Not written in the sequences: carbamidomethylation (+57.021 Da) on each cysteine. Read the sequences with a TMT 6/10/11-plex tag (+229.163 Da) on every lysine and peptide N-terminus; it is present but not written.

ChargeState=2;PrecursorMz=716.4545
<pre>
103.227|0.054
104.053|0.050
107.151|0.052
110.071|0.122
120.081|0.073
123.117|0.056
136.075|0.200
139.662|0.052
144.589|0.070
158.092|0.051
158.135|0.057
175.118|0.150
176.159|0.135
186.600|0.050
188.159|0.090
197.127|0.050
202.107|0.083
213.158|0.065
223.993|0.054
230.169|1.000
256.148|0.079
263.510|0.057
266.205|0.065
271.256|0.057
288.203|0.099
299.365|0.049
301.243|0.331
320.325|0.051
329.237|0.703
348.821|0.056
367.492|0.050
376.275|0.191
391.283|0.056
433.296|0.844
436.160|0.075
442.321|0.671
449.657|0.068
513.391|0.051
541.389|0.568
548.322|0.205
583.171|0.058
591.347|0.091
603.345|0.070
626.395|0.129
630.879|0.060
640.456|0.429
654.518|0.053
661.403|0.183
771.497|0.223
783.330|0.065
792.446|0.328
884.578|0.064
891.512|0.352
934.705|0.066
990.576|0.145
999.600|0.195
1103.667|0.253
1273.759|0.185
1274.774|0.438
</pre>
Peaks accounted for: [(376.275, "y1 +K"), (433.296, "y2 +G"), (548.322, "y3 +D"), (661.403, "y4 +L"), (792.446, "y5 +M"), (891.512, "y6 +V"), (990.576, "y7 +V"), (1103.667, "y8 +L"), (329.237, "b1 +V"), (442.321, "b2 +L"), (541.389, "b3 +V"), (640.456, "b4 +V"), (771.497, "b5 +M"), (884.578, "b6 +L"), (999.600, "b7 +D"), (301.243, "a1"), (513.391, "a3"), (213.158, "internal LV"), (104.053, "Imm-M"), (230.169, "whole tag")]
Likeliest peptide: VLVVMLDGK (99%)
PTMs: only the fixed ones
Precursor mass error: +0.6 ppm
Share of listed intensity explained: 67%
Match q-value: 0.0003
Protein match: VWFA domain-containing protein (NEMVEDRAFT_v1g207953, A7S7E3)
Location: 6932-6940
Precursor neutral mass: 1430.894 Da
Residues whose order the peaks leave open: none

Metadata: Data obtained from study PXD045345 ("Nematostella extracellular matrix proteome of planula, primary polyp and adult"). The material is from Nematostella vectensis. Sample conditions: material: decellularized mesoglea (extracellular matrix). Digestion of the proteins employed trypsin. The instrument in this experiment was Q Exactive.